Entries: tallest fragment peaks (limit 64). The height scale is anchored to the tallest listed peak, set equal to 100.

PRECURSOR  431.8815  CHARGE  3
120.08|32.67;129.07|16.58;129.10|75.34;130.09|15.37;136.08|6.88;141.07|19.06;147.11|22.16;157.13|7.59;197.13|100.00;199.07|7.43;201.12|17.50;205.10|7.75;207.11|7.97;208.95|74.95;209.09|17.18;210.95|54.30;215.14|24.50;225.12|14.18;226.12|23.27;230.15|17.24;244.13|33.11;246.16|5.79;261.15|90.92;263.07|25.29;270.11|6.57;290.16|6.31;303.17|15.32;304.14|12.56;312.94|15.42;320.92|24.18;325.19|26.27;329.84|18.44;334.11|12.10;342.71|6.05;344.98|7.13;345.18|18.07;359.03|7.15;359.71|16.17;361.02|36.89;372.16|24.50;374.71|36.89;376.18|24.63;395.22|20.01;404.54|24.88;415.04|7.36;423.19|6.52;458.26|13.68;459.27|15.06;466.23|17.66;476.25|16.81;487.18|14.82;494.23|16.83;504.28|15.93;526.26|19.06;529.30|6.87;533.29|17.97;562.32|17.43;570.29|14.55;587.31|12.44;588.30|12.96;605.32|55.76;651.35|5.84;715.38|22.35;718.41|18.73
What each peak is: y1 at 147.11; y2 at 261.15; y3 at 376.18; y4 at 504.28; y5 at 605.32; y5^2 at 303.17; y6 at 718.41; y6^2 at 359.71; y7^2 at 395.22; y9^2 at 526.26; y1-H2O at 129.10; y1-NH3 at 130.09; y2-NH3 at 244.13; y5-H2O at 587.31; y5-NH3 at 588.30; b2-H2O at 225.12; b3-H2O at 372.16; b4-H2O at 487.18; a2 at 215.14; int M(+15.99)DA at 334.11; int TKD at 345.18; int ITKD at 458.26
Sequence: ELM(+15.99)DAITKDNK
ID confidence: 0.99
Could also be: none
PTMs: oxidation on M3; Explained intensity: 41%; Bond coverage: 8 of 10; Protein match: Ubiquitin carboxyl-terminal hydrolase 38 (USP38, Q8NB14); Neutral mass: 1292.623 Da; Residues the ladder does not order: E1-L2, M3-D4

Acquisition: organism=Homo sapiens. Cleavage enzyme: trypsin. MS2 fragmentation method: HCD.